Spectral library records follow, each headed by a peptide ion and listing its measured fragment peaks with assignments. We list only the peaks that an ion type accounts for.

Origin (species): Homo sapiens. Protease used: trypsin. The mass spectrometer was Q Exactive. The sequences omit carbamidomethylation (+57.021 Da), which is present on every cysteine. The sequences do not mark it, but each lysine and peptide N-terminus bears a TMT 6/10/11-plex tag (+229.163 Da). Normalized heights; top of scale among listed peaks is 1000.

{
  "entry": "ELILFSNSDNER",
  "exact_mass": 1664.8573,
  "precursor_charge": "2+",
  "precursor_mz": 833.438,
  "ions": [[112.087, 72, "R-NH3 immonium"], [120.081, 217, "F immonium"], [158.093, 82, "y1-NH3+"], [175.119, 492, "y1+"], [199.180, 75, "internal-LI-CO"], [202.082, 106, "internal-SN"], [227.175, 91, "internal-LI"], [230.170, 971, "whole tag"], [304.160, 63, "y2+"], [331.218, 398, "a1+"], [359.213, 1000, "b1+"], [401.178, 190, "y3-NH3+"], [418.205, 570, "y3+"], [444.302, 200, "a2+"], [472.297, 819, "b2+"], [557.385, 172, "a3+"], [585.381, 733, "b3+"], [698.465, 487, "b4+"], [717.281, 81, "y6-NH3+"], [821.338, 162, "y7+"], [824.431, 58, "prec-H2O++"], [845.533, 185, "b5+"], [932.564, 110, "b6+"], [968.408, 187, "y8+"], [1081.491, 371, "y9+"], [1194.573, 220, "y10+"], [1248.675, 116, "b9+"], [1307.660, 237, "y11+"]]
}
How sure: very high, 99%

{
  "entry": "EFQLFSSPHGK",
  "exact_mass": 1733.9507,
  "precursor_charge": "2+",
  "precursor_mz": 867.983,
  "ions": [[110.072, 124, "H immonium"], [120.081, 100, "F immonium"], [207.123, 23, "internal-PH-CO"], [230.170, 1000, "whole tag"], [235.119, 89, "internal-PH"], [276.133, 33, "internal-FQ"], [331.218, 232, "a1+"], [359.213, 646, "b1+"], [376.275, 409, "y1+"], [389.217, 22, "internal-FQL"], [433.297, 497, "y2+"], [478.291, 123, "a2+"], [506.280, 232, "b2+"], [570.357, 224, "y3+"], [606.345, 185, "a3+"], [634.339, 616, "b3+"], [649.394, 18, "y4-H2O+"], [667.408, 530, "y4+"], [719.424, 91, "a4+"], [747.424, 365, "b4+"], [754.449, 122, "y5+"], [841.474, 181, "y6+"], [894.489, 215, "b5+"], [963.509, 83, "b6-H2O+"], [981.518, 137, "b6+"], [988.541, 128, "y7+"], [1050.540, 100, "b7-H2O+"], [1068.547, 105, "b7+"], [1101.632, 113, "y8+"], [1376.753, 67, "y10+"]]
}
How sure: very high, 99%

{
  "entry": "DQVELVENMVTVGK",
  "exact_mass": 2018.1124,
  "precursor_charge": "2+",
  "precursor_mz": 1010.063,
  "ions": [[230.170, 720, "whole tag"], [244.092, 88, "internal-EN"], [345.197, 396, "b1+"], [376.275, 232, "y1+"], [433.297, 532, "y2+"], [445.260, 207, "a2+"], [473.255, 555, "b2+"], [532.366, 127, "y3+"], [544.329, 319, "a3+"], [572.323, 403, "b3+"], [633.412, 242, "y4+"], [673.371, 182, "a4+"], [701.367, 1000, "b4+"], [732.481, 98, "y5+"], [786.456, 139, "a5+"], [814.451, 663, "b5+"], [913.516, 272, "b6+"], [1001.554, 89, "prec-NH3++"], [1042.557, 250, "b7+"], [1106.610, 82, "y8+"], [1156.604, 243, "b8+"], [1287.649, 112, "b9+"]]
}
How sure: very high, 99%